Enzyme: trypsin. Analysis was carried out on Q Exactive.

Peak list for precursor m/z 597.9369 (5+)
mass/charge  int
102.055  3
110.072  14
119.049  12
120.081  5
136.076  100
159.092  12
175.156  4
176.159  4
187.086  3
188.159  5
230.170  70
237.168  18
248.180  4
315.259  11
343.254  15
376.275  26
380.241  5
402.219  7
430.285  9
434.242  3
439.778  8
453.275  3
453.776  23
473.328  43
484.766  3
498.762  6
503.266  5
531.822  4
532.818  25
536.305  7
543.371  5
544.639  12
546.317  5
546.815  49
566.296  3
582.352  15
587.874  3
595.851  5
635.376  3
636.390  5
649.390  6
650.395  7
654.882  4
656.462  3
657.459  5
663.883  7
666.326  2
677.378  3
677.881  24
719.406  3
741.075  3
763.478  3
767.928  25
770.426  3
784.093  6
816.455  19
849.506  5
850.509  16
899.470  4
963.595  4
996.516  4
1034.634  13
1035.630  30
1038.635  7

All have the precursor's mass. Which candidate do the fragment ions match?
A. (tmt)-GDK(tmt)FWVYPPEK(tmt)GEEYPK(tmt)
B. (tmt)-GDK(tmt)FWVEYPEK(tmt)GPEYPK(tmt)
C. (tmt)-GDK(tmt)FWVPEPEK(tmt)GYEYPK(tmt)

A, namely (tmt)-GDK(tmt)FWVYPPEK(tmt)GEEYPK(tmt).

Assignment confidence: very high, 99%
Ions assigned:
136.08,imm Y
230.17,intact tag
546.82,b5(2+)
473.33,y2
376.28,y1
767.93,y9(2+)
677.88,b7(2+)
453.78,b4(2+)
816.46,y10(2+)
237.17,y2(2+)
159.09,imm W
544.64,y10(3+)
402.22,b2
784.09,b14(3+)
120.08,imm F
380.24,b3(2+)
636.39,y3
654.88,y7(2+)
899.47,int. PEK(tmt)GEE
719.41,y8(2+)
102.06,imm E
770.43,int. PEK(tmt)GE
741.08,b13(3+)